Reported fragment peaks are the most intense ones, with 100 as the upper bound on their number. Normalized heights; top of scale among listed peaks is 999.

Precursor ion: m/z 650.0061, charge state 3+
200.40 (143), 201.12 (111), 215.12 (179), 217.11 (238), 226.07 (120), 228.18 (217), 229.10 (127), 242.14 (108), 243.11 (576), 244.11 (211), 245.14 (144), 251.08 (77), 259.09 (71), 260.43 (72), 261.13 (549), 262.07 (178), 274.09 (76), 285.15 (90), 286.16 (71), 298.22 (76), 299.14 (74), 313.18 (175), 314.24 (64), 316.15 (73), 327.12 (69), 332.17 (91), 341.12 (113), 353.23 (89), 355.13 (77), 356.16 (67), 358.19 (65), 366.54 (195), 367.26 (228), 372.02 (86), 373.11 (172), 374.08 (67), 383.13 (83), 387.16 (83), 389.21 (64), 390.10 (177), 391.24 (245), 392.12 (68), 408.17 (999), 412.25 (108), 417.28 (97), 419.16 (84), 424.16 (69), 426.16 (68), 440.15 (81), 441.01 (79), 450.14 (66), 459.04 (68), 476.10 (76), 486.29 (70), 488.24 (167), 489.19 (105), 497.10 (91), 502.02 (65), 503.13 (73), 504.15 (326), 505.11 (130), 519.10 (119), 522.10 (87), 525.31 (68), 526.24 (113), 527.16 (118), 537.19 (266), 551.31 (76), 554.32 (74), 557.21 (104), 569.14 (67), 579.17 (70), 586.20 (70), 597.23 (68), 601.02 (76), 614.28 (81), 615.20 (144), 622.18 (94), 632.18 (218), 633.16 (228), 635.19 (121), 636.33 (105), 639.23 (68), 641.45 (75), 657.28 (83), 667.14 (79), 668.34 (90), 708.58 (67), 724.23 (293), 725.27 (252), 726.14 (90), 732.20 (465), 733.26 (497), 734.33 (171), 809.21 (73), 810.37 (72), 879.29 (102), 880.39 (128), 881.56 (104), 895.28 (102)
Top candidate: N[+0.9840]IIALAAGITDGLGYGDNAK - 65%; or NIIALAAGITDGLGYGDN[+0.9840]AK - 15%; or none of these - 20%
The fragments leave the site open.
Marked peaks (best match): 201.12 a2 or y2-NH3; 332.17 y3; 504.15 y5; 526.24 b5; 597.23 b6; 667.14 y6; 668.34 b7; 724.23 y7

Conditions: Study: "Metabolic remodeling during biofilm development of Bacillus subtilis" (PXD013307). Taxon: Bacillus subtilis subsp. subtilis NCIB 3610 = ATCC 6051 = DSM 10. Recorded for this sample: strain: NCIB 3610; material: pellicle biofilm cells; time: 28 h. Enzymatic digestion was performed using trypsin. Ion dissociation was performed by HCD. The fragment scans are low resolution (about ±0.5 m/z).